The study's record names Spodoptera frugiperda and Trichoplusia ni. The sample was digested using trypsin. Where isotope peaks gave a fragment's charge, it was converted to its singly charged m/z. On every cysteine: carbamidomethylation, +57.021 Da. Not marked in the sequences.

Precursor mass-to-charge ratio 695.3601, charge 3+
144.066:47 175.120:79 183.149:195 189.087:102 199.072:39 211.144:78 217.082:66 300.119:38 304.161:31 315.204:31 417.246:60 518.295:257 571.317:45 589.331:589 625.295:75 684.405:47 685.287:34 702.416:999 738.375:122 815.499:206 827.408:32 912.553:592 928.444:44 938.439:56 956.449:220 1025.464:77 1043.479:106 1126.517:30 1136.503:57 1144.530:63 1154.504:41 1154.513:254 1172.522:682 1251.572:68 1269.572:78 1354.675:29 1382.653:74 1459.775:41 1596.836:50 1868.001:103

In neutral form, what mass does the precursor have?
The neutral mass is 2083.058 Da, from (m/z − 1.00728) × 3.

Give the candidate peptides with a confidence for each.
#1 DTTGIHLW(diox)SEPILATLER	strong, 90%

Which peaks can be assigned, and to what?
175.120 y1, 183.149 internal-PI-CO, 189.087 a2, 199.072 b2-H2O, 211.144 internal-PI, 217.082 b2, 300.119 b3-H2O, 304.161 y2, 417.246 y3, 518.295 y4, 571.317 y5-H2O, 589.331 y5, 625.295 b6, 684.405 y6-H2O, 702.416 y6, 738.375 b7, 815.499 y7, 912.553 y8, 938.439 b8-H2O, 956.449 b8, 1025.464 b9-H2O, 1043.479 b9, 1144.530 a10, 1154.513 b10-H2O, 1172.522 b10, 1251.572 b11-H2O, 1269.572 b11, 1382.653 b12, 1459.775 y12, 1596.836 y13, 1868.001 y16

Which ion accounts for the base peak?
The peak at m/z 702.416 is the ion y6, which here means the last 6 residues (LATLER), charge 1+.